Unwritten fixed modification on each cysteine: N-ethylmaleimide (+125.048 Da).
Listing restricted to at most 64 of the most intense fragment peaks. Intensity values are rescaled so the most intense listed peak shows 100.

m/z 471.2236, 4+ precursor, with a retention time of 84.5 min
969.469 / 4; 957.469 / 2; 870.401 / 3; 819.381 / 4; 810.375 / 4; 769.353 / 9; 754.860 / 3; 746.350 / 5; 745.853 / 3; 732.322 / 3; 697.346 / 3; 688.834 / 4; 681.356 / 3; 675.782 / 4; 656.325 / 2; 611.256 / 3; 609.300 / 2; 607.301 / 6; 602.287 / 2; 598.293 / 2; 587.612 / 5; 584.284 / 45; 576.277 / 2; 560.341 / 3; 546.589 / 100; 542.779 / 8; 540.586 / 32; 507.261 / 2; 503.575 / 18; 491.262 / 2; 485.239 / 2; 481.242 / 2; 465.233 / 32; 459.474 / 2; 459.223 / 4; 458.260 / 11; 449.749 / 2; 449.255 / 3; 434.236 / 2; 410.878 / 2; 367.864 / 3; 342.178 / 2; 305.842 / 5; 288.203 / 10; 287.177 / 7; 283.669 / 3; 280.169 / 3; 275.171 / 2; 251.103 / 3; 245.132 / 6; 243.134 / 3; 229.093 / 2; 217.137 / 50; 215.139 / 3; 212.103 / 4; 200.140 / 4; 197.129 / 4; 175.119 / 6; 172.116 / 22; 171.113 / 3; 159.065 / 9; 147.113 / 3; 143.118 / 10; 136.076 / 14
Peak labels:
m/z 136.076: Imm-Y
m/z 175.119: y(1)
m/z 215.139: internal IE-CO
m/z 217.137: a(2)
m/z 243.134: internal IE
m/z 245.132: b(2)
m/z 287.177: y(4)++
m/z 288.203: y(2)
m/z 305.842: y(7)+++
m/z 367.864: y(9)+++
m/z 410.878: y(10)+++
m/z 449.255: y(7)-H2O++
m/z 449.749: y(7)-NH3++
m/z 458.260: y(7)++
m/z 465.233: y(11)+++
m/z 503.575: y(12)+++
m/z 507.261: y(8)-NH3++
m/z 542.779: y(9)-NH3++
m/z 546.589: y(13)+++
m/z 584.284: y(14)+++
m/z 607.301: y(10)-NH3++
m/z 688.834: y(11)-NH3++
m/z 697.346: y(11)++
m/z 745.853: y(12)-H2O++
m/z 746.350: y(12)-NH3++
m/z 754.860: y(12)++
m/z 810.375: y(13)-H2O++
m/z 819.381: y(13)++
Match: MIEDYEADRADRELR [near certain, 99%]
Modified residues: none
Chemical formula: C77H124N24O29S
Bond coverage: 10 of 14
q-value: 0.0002
Species: Drosophila melanogaster
Residues the ladder does not order: A7-D8, R9-D11, R12-E13

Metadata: The material is from Drosophila melanogaster. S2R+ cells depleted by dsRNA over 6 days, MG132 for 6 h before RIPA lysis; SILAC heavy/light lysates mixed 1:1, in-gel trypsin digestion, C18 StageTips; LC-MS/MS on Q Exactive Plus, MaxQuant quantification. The sample: strain: S2R+; material: cells; genotype: control knockdown (lacZ dsRNA). Enzyme: trypsin. Acquisition details: instrument Q Exactive Plus, fragmentation HCD.